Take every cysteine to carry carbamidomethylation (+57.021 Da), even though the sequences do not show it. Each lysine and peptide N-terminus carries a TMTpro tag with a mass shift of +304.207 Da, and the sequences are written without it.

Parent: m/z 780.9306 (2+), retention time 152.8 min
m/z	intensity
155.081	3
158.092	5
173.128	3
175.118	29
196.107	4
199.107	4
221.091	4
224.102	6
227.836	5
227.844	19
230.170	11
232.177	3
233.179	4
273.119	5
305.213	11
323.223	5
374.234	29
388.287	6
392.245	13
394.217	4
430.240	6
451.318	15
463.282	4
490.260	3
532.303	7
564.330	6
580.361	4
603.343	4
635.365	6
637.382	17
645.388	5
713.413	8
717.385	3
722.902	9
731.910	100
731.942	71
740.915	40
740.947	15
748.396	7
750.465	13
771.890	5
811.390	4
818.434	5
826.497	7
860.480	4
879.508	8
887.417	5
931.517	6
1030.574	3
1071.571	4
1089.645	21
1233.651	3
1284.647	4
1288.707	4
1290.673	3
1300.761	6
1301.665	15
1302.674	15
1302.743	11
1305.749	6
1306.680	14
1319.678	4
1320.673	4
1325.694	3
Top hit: S[Phospho]PLELGEK
Probability: 0.99
Close rivals: -
Modified residues: phosphorylation on S1; Monoisotopic mass: 1559.8457 Da; Intensity explained: 26%; Backbone bonds with an ion: 6 of 7; Protein match: NGFI-A-binding protein 2 (NAB2, Q15742); Organism: Homo sapiens; Observed mass: 1559.847 Da; Residues the ladder does not order: P2-L3
Fragment ions:
mz,ion
451.32,y1
580.36,y2
637.38,y3
750.47,y4
879.51,y5
1089.65,y7
811.39,b4
713.41,b4-H3PO4
826.50,b5-H3PO4
731.94,p-H3PO4++
305.21,intact tag

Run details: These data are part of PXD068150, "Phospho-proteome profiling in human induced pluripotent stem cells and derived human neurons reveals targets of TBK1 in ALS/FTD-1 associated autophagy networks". The sample analysed here came from Homo sapiens. Conditions of this sample: method: TMTpro 18-plex, Orbitrap HCD MS2. Proteins were digested with trypsin. Fragmentation by HCD.